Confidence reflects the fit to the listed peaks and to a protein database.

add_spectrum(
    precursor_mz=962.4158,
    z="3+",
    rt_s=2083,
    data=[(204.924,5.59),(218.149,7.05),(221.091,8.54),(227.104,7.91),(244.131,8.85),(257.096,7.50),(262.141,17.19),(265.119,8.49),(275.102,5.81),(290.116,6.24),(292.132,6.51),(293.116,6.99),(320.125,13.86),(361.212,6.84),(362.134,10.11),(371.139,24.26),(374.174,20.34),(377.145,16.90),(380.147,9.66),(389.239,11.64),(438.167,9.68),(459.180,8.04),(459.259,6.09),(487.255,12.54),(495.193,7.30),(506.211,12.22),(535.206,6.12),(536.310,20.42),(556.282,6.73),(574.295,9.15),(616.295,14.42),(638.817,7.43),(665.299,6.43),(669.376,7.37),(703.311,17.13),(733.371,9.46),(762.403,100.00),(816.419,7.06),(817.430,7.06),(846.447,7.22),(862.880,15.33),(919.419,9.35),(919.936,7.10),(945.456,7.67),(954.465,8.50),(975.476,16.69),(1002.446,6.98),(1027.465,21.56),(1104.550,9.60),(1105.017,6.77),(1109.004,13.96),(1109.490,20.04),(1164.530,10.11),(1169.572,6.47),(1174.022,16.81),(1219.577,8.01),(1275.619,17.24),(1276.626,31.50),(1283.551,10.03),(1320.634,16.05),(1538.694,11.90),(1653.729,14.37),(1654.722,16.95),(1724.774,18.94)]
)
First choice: DGFGYEYSELADSMTDEEIDKEVDK, 99%
PTMs: none
Error: +4.7 ppm
Explained intensity: 35%
Cleavages seen: 15 of 24
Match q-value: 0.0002
Precursor neutral mass: 2884.226 Da
Annotation: y2 (262.141), y3 (361.212), y6 (733.371), y7 (846.447), y9 (1104.550), y10 (1219.577), y11 (1320.634), y13 (1538.694), y14 (1653.729), y15 (1724.774), y15++ (862.880), y16++ (919.419), y18++ (1027.465), y19++ (1109.004), y22++ (1283.551), b3 (320.125), b4 (377.145), y2-H2O (244.131), y20-H2O++ (1164.530), a3 (292.132), int(EYS-H2O) (362.134), int(EYS) (380.147), y14 M+1 (1654.722)

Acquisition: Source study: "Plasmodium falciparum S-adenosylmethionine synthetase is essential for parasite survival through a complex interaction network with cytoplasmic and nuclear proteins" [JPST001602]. Sample details: organism: Plasmodium falciparum; strain: NF54; extract: streptavidin pull-down of biotinylated proteins; method: nanoLC-MS/MS Orbitrap Exploris 480 DDA positive mode. Enzyme used for proteolysis: trypsin. The spectra were recorded with HCD fragmentation.